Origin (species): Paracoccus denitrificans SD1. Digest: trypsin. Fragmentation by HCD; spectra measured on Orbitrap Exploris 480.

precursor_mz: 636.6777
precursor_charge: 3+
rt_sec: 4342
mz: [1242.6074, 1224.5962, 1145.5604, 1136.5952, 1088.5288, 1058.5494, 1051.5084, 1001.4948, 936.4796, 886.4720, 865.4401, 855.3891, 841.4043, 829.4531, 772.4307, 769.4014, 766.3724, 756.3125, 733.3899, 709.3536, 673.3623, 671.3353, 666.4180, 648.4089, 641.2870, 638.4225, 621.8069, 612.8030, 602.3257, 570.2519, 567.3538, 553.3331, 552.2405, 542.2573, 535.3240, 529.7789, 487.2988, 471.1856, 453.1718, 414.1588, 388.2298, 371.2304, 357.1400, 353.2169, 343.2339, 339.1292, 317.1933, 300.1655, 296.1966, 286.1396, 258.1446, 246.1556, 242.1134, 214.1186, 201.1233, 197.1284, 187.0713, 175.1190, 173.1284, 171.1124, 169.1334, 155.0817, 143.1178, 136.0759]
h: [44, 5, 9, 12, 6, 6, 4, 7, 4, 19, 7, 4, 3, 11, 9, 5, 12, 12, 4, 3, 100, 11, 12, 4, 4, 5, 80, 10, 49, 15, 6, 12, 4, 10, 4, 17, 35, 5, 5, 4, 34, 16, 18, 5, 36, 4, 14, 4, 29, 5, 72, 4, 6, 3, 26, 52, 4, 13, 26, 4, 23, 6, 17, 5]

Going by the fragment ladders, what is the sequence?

Precursor record: m/z 636.6777 | charge 3+ | neutral mass 1907.011 Da.

y ladder, starting at 19.018 for water plus a proton, read from the C-terminus:
y1 175.1190: +156.1012 = R
y2 246.1556: +71.0366 = A
y3 317.1933: +71.0377 = A
y4 388.2298: +71.0365 = A
y5 487.2988: +99.0690 = V
y6 602.3257: +115.0269 = D
y7 673.3623: +71.0366 = A
y8 772.4307: +99.0684 = V
y9 829.4531: +57.0224 = G
y10 886.4720: +57.0189 = G
y11 1001.4948: +115.0228 = D
y12 1088.5288: +87.0340 = S
y13 1145.5604: +57.0316 = G
y14 1242.6074: +97.0470 = P
Remainder from the last y ion to MH+: 665.41 = an unassigned stretch

b ladder, read from the N-terminal end, beginning with a proton (1.007):
b2 201.1233: +200.1160 = a gap consistent with L/I + S, or T + V
b3 258.1446: +57.0213 = G
b4 371.2304: +113.0858 = L/I
b6 567.3538: +196.1234 = a gap consistent with P + V
b7 666.4180: +99.0642 = V
b? 1136.5952: +470.1772 = an unassigned stretch

Reading, N- to C-terminus: (200.1160 Da)GL(196.1234 Da)VPGSDGGVADVAAAR (unresolved stretches are given as masses). Read L as L or I.

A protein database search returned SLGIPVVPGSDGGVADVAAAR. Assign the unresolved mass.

The gap of 200.1160 is SL, calculated 200.116.
The gap of 196.1234 is PV, calculated 196.121.
Its calculated mass is 1907.011 Da, and the precursor gives 1907.011.

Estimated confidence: 99%
Peak identities:
y1+ +R 175.1190
y2+ +A 246.1556
y3+ +A 317.1933
y4+ +A 388.2298
y5+ +V 487.2988
y6+ +D 602.3257
y7+ +A 673.3623
y8+ +V 772.4307
y9+ +G 829.4531
y10+ +G 886.4720
y11+ +D 1001.4948
y12+ +S 1088.5288
y13+ +G 1145.5604
y14+ +P 1242.6074
y14++ 621.8069
y15++ +V 671.3353
y17++ +PV 769.4014
b2+ +SL 201.1233
b3+ +G 258.1446
b4+ +I 371.2304
b6+ +PV 567.3538
b7+ +V 666.4180
b13+ 1136.5952
y3-NH3+ 300.1655
y14-H2O+ 1224.5962
y14-H2O++ 612.8030
b4-H2O+ 353.2169
b7-H2O+ 648.4089
a2+ 173.1284
a4+ 343.2339
a7+ 638.4225
int(LG-CO) 143.1178
int(PG) 155.0817
int(PV-CO) 169.1334
int(LG) 171.1124
int(AD) 187.0713
int(PV) 197.1284
int(GGV) 214.1186
int(PGS) 242.1134
int(VAD) 286.1396
int(PVV) 296.1966
int(PGSD) 357.1400
int(PGSDG) 414.1588
int(PGSDGG) 471.1856